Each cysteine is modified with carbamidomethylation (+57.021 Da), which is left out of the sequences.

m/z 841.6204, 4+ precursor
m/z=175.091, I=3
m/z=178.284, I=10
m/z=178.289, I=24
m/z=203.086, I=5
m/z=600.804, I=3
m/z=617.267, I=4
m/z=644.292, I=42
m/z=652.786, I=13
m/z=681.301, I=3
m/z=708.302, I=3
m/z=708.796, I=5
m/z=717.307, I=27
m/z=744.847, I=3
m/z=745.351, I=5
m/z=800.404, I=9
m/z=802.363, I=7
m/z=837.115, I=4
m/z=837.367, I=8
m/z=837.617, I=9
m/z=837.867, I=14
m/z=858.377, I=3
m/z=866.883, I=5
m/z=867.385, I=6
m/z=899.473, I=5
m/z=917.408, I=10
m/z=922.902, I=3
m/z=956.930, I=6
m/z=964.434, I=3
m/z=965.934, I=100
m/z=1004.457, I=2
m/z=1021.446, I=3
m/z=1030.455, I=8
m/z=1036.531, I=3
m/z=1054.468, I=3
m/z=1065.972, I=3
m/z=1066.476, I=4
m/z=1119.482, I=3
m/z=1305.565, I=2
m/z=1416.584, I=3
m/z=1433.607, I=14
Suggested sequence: MAEE[Methyl]NKWTDNAEPTEDSSDYHVTTSQHAR
ID confidence: less likely, 15%
Alternatives: MAE[Methyl]ENKWTDNAEPTEDSSDYHVTTSQHAR - less likely, 15%
Observed mass: 3362.452 Da
Peak annotations under the best match: [(800.404, "y7"), (899.473, "y8"), (1036.531, "y9"), (744.847, "y13^2"), (802.363, "y14^2"), (866.883, "y15^2"), (917.408, "y16^2"), (965.934, "y17^2"), (644.292, "y17^3"), (1030.455, "y18^2"), (1065.972, "y19^2"), (1054.468, "y27^3"), (203.086, "b2"), (1004.457, "b8"), (1119.482, "b9"), (617.267, "b10^2"), (652.786, "b11^2"), (1433.607, "b12"), (717.307, "b12^2"), (858.377, "y15-NH3^2"), (956.930, "y17-H2O^2"), (1021.446, "y18-H2O^2"), (1416.584, "b12-NH3"), (708.302, "b12-H2O^2"), (708.796, "b12-NH3^2"), (175.091, "a2"), (837.115, "p-H2O^4"), (837.367, "p-NH3^4"), (745.351, "y13^2+i"), (837.617, "p-NH3^4+i"), (837.867, "p-NH3^4+2i"), (867.385, "y15^2+i"), (1066.476, "y19^2+i")]

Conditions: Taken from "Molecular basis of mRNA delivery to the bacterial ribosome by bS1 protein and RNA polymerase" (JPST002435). The biological source of the sample is Escherichia coli. The study examines how the 30S ribosomal subunit is recruited to mRNAs by ribosomal protein bS1 and RNA polymerase, combining cryo-EM, single-molecule fluorescence and whole-cell cross-linking mass spectrometry. These runs are peptide size-exclusion fractions of one cross-linked E. coli sample enriched by RNA polymerase (RpoB) pull-down, each injected once or twice. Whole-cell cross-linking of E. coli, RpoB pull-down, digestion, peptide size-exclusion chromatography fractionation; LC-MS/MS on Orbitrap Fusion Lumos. Sample conditions: fraction: peptide SEC fraction 7. Digestion enzyme: trypsin. Instrument: Orbitrap Fusion Lumos, HCD.